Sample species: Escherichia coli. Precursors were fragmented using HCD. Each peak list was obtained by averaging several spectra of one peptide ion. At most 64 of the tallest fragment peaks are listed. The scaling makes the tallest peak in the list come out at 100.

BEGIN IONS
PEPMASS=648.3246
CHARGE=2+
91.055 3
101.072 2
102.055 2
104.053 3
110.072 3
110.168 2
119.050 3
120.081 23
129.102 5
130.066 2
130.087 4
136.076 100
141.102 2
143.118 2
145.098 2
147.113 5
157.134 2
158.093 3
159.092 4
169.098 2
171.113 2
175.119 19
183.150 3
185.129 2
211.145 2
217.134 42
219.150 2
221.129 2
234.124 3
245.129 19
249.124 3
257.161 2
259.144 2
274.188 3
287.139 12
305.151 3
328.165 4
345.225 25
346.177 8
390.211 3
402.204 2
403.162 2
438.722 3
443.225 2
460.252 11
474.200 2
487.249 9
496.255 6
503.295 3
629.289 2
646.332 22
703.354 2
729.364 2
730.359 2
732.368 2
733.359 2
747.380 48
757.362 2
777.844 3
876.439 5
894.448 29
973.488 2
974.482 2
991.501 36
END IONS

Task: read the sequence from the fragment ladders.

Taking the precursor at m/z 648.3246 with its charge of 2+, we get a neutral mass of 1294.635 Da.

Reading from the C-terminal end, the y series starts at water plus a proton (19.018):
y1 175.119: +156.101 = R
y2 274.188: +99.069 = V
y3 345.225: +71.037 = A
y4 460.252: +115.027 = D
y5 646.332: +186.080 = W
y6 747.380: +101.048 = T
y7 894.448: +147.068 = F
y8 991.501: +97.053 = P
From the end of the y ladder to the whole peptide (MH+): 304.14 = an open gap

Beginning at a proton (1.007), read the b ions from the N-terminus:
b? 305.151: +304.144 = an open gap
b? 402.204: +97.053 = P

Result: <gap 304.144>PFTWDAVR, incomplete where a mass is shown.

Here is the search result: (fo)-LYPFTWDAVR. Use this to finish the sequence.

Gap 304.144 -> (fo)-LY (304.142)
The whole peptide comes to 1294.635 Da, against 1294.635 measured.

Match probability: 0.99
Annotated peaks:
ion	m/z
imm. Y	136.08
y6	747.38
PF-CO internal	217.13
y8	991.50
y7	894.45
y3	345.23
imm. F	120.08
y5	646.33
PF internal	245.13
y1	175.12
b2-H2O	287.14
y4	460.25
y8-H2O(2+)	487.25
PFT internal	346.18
y8(2+)	496.26
y7-H2O	876.44
PFT-H2O internal	328.17
imm. W	159.09
b2	305.15
FT internal	249.12
y7-H2O(2+)	438.72
y2	274.19
y1-NH3	158.09
AV-CO internal	143.12
b3	402.20
y6-H2O	729.36
TWD internal	403.16
y4-NH3	443.23
y2-NH3	257.16
TWDA internal	474.20
y8-NH3	974.48
y8-H2O	973.49
y6-NH3	730.36
AV internal	171.11
FT-CO internal	221.13